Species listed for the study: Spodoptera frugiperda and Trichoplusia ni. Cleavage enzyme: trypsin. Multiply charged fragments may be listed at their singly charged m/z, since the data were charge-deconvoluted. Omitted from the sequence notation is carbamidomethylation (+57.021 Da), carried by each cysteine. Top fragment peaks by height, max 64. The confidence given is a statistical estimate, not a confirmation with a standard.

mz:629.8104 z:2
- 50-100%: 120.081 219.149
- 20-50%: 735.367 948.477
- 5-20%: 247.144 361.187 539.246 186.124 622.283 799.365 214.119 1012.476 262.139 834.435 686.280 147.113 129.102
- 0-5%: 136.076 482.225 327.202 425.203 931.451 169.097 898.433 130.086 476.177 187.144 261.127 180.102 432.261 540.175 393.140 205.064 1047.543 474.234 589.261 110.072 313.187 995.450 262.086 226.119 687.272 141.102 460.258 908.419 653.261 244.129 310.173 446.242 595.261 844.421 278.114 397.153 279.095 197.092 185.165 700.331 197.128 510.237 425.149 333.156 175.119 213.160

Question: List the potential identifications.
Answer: FVNVLM(+15.99)GGYDK - 0.99

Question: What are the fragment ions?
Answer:
- imm F, 120.081
- y_1-H2O, 129.102
- y_1-NH3, 130.086
- imm Y, 136.076
- y_1, 147.113
- VL-CO internal, 185.165
- VN-CO internal, 186.124
- M(+15.99)G internal, 205.064
- VL internal, 213.160
- VN internal, 214.119
- a_2, 219.149
- y_2-H2O, 244.129
- b_2, 247.144
- LM(+15.99) internal, 261.127
- M(+15.99)GG internal, 262.086
- y_2, 262.139
- GGY internal, 278.114
- YD internal, 279.095
- VNV internal, 313.187
- NVL internal, 327.202
- b_3, 361.187
- GGYD internal, 393.140
- M(+15.99)GGY internal, 425.149
- y_3, 425.203
- a_4, 432.261
- b_4, 460.258
- NVLM(+15.99) internal, 474.234
- y_4, 482.225
- y_5, 539.246
- y_6-CH4SO, 622.283
- y_6, 686.280
- y_7-CH4SO, 735.367
- y_7, 799.365
- y_8-CH4SO, 834.435
- y_8, 898.433
- y_9-CH4SO, 948.477
- y_9-NH3, 995.450
- y_9, 1012.476
- y_10-CH4SO, 1047.543

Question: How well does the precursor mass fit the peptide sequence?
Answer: Since the calculated m/z is 629.8105, the error works out to -0.1 ppm.